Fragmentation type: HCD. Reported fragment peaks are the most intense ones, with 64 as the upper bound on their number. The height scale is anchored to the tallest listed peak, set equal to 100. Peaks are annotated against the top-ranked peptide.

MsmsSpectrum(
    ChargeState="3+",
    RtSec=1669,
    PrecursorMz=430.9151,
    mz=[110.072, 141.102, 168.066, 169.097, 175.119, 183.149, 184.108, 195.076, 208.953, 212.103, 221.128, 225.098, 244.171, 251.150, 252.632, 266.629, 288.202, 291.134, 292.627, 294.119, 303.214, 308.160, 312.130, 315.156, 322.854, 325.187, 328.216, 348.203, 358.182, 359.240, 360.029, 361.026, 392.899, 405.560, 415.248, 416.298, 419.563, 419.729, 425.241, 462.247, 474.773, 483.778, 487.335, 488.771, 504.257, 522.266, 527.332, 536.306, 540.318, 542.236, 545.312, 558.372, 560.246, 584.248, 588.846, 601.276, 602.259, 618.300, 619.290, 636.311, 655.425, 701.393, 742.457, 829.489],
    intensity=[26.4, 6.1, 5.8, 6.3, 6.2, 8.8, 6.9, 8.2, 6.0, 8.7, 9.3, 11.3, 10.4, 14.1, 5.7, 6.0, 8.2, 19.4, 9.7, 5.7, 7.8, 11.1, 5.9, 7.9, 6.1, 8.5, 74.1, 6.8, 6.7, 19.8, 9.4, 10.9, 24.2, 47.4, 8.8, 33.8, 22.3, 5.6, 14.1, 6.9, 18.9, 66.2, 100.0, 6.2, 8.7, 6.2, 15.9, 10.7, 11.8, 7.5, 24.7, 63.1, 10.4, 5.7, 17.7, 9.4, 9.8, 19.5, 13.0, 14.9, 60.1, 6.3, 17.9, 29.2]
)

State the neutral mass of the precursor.
1289.723 Da; that is (m/z − 1.00728) times 3.

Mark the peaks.
- 303.214: y2 +RK
- 416.298: y3 +L
- 487.335: y4 +A
- 244.171: y4 2+
- 558.372: y5 +A
- 655.425: y6 +P
- 328.216: y6 2+
- 742.457: y7 +S
- 829.489: y8 +S
- 415.248: y8 2+
- 483.778: y9 2+ +H
- 322.854: y9 3+
- 540.318: y10 2+ +L
- 588.846: y11 2+ +P
- 392.899: y11 3+
- 212.103: b2 +NP
- 325.187: b3 +L
- 462.247: b4 +H
- 636.311: b6 +SS
- 474.773: y9-H2O 2+
- 195.076: b2-NH3
- 308.160: b3-NH3
- 266.629: b5-NH3 2+
- 618.300: b6-H2O
- 358.182: b7-H2O 2+
- 184.108: a2
- 425.241: prec-NH3 3+
- 141.102: int(PA-CO)
- 169.097: int(PA)
- 225.098: int(HS)
- 251.150: int(LH)
- 294.119: int(HSS-H2O)
- 312.130: int(HSS)
- 348.203: int(PLH)
- 522.266: int(PLHSS)
- 110.072: H immonium

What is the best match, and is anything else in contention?
NPLHSSPAALRK [almost certain]